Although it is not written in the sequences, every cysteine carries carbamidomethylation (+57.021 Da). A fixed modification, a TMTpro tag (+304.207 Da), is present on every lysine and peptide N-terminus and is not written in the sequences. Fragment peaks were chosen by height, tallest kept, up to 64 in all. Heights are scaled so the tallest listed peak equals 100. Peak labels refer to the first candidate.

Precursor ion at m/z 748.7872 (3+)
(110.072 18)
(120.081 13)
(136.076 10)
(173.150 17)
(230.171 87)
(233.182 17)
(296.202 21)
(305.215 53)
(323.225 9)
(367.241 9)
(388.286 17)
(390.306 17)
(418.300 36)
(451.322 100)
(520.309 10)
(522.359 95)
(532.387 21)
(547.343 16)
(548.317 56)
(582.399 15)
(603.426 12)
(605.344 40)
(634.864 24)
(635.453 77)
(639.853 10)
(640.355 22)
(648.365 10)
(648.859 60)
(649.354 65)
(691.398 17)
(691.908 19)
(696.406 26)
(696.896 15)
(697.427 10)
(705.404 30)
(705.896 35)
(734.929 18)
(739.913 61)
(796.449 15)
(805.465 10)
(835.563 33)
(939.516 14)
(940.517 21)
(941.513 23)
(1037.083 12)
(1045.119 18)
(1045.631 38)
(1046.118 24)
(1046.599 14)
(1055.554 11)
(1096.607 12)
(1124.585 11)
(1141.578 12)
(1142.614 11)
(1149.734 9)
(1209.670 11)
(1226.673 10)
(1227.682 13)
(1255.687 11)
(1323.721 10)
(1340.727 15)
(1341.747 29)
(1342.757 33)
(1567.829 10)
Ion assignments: 451.322 = y1, 522.359 = y2, 635.453 = y3, 835.563 = y5, 1149.734 = y8, 548.317 = b4 2+, 1209.670 = b5, 605.344 = b5 2+, 648.859 = b6 2+, 705.404 = b7 2+, 805.465 = b9 2+, 639.853 = b6-H2O 2+, 640.355 = b6-NH3 2+, 696.406 = b7-H2O 2+, 696.896 = b7-NH3 2+, 739.913 = b8-H2O 2+, 796.449 = b9-H2O 2+, 305.215 = cleaved tag, 649.354 = b6 2+ 13C
Candidate: KNEDNSLSILAK
P(correct): 0.99
PTMs: only the fixed ones
Formula: C80[13C]21H173N19[15N]6O30
Theoretical neutral mass: 2243.3307 Da
Mass error: +4.0 ppm
Intensity explained: 49%
Observed mass: 2243.340 Da

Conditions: Sample from Mus musculus. Sample details: material: medial prefrontal cortex. For digestion, trypsin was used. MS instrument: Orbitrap Fusion Lumos.